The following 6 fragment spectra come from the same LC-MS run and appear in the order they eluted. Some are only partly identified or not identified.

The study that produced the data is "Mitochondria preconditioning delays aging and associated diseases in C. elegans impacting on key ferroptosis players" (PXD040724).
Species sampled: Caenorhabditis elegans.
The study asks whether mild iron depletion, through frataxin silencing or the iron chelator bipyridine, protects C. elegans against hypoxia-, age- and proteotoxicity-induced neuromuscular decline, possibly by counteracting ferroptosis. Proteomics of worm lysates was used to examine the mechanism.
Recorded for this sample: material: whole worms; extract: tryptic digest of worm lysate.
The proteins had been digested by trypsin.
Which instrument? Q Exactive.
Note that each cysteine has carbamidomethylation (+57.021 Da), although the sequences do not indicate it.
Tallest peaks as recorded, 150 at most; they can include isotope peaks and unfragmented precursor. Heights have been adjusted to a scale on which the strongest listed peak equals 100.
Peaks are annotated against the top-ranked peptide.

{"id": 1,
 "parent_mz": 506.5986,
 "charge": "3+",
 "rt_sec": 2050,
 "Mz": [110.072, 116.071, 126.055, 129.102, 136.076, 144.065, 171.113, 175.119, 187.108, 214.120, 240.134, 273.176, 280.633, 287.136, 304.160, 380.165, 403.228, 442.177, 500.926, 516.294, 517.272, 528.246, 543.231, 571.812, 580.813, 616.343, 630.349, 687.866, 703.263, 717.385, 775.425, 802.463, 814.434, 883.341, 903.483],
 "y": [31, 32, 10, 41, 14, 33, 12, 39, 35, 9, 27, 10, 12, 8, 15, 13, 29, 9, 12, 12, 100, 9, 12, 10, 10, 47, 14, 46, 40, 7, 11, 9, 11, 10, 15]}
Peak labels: y4 2+ 273.176; y6 775.425; y7 903.483; y8 2+ 516.294; y9 2+ 580.813; y10 2+ 630.349; y11 2+ 687.866; b1 144.065; y1-H2O 129.102; y9-H2O 2+ 571.812; a1 116.071; precursor-NH3 3+ 500.926
Top hit: (ac)-TDVEKQTEIREK (0.99)
Apparently also in the isolation window: NQHYCPTVNVER (3+), giving y1 175.119; y2 304.160; b3 380.165; y3 403.228; y4 517.272; b4 543.231; y5 616.343; b5 703.263; y6 717.385; y7 814.434

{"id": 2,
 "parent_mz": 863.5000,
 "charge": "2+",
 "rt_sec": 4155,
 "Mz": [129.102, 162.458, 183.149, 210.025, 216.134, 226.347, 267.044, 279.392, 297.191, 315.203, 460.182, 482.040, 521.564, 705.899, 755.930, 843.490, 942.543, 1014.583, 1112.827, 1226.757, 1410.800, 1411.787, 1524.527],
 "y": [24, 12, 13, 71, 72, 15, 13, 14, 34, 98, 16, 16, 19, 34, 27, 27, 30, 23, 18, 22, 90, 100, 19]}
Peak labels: y13 1411.787; y14 2+ 755.930; b2 216.134; b3 315.203; y1-H2O 129.102; b3-H2O 297.191
Top hit: SKVDSVVAILEIPEVK (0.60) or SKVPANSVVLLQGGVEK with an M+1 precursor (0.15) or another sequence or form (0.25)

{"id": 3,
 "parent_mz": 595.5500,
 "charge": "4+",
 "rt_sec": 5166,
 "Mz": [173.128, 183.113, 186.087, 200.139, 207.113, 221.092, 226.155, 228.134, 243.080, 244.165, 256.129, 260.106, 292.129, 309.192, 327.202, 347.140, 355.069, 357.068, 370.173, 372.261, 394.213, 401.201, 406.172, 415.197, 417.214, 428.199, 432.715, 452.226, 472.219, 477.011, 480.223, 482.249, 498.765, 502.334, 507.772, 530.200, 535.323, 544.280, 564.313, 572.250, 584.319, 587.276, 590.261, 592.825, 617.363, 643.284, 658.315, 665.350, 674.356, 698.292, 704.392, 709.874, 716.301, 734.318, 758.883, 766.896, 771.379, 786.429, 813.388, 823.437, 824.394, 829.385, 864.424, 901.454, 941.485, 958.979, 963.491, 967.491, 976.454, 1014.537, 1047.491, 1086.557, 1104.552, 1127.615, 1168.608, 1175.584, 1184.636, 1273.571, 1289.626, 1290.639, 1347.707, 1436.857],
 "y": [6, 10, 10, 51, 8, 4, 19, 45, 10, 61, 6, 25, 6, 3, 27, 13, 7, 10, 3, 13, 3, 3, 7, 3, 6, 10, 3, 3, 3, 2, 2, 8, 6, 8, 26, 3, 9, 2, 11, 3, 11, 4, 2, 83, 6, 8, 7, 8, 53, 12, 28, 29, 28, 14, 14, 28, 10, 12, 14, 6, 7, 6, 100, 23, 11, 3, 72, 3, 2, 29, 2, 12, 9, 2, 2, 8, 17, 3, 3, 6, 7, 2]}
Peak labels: y2 244.165; y3 372.261; y4 535.323; y6 786.429; y7 901.454; y8 1014.537; y8 2+ 507.772; y9 1127.615; y9 2+ 564.313; y10 1184.636; y10 2+ 592.825; y11 1347.707; y11 2+ 674.356; y12 2+ 709.874; y13 2+ 766.896; y14 2+ 823.437; y18 2+ 967.491; b2 260.106; b3 347.140; b6 590.261; b8 734.318; y2-H2O 226.155; y8-H2O 2+ 498.765; y11-H2O 2+ 665.350; y18-NH3 2+ 958.979; b4-H2O 428.199; b6-H2O 572.250; b8-H2O 716.301; b9-H2O 829.385; internal NA 186.087; internal LN-CO 200.139; internal YG 221.092; internal LN 228.134; internal AYG 292.129; internal NAYG 406.172; internal LDNH 480.223; internal DNHY 530.200
Top hit: VCSVGSGSLNAYGILDNHYKPK (0.99)

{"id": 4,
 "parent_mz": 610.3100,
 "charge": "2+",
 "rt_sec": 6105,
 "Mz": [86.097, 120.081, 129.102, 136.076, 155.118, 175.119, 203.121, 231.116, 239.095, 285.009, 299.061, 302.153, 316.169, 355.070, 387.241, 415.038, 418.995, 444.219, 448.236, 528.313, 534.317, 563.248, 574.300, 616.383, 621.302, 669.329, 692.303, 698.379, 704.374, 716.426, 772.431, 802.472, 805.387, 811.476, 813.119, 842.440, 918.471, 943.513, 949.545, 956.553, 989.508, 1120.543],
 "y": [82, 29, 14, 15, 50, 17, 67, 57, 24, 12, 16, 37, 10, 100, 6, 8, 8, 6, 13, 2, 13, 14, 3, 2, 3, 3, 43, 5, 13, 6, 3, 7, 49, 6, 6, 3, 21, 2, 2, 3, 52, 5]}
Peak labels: y1 175.119; y3 448.236; y5 692.303; y6 805.387; y7 918.471; y8 989.508; y9 1120.543; b2 231.116; b3 302.153; a2 203.121; internal MAL 316.169; imm. L/I 86.097
Top hit: VMALLEDCIR (0.99)

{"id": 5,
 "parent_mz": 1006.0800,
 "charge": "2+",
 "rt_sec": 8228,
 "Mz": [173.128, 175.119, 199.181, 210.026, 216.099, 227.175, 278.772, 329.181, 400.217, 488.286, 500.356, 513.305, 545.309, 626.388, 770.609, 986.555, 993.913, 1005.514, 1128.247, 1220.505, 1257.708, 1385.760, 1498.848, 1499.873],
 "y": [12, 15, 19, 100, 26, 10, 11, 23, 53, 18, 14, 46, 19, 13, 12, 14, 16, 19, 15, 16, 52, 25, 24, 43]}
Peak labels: y1 175.119; y4 500.356; y8 986.555; y11 1257.708; y12 1385.760; y13 1498.848; b2 216.099; b3 329.181; b4 400.217; b5 513.305; b6 626.388; internal II-CO 199.181; internal II 227.175
Top hit: SQLAIIQSLADQKDVLLR (0.99)

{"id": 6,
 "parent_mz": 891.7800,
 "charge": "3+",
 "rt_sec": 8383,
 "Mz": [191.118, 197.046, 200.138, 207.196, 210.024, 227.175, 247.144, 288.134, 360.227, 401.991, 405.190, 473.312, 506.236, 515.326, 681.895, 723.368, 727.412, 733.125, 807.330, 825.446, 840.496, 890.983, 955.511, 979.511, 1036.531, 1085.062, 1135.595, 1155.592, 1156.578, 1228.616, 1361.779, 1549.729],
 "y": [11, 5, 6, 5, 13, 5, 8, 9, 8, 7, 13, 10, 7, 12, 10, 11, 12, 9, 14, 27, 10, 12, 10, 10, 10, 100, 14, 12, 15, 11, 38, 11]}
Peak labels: y4 515.326; y6 727.412; y7 840.496; y8 955.511; y12 1361.779; b3 405.190; b4 506.236; a2 191.118
Top hit: AFWTPNGSAENHPPVIDLPDVQLR (0.90)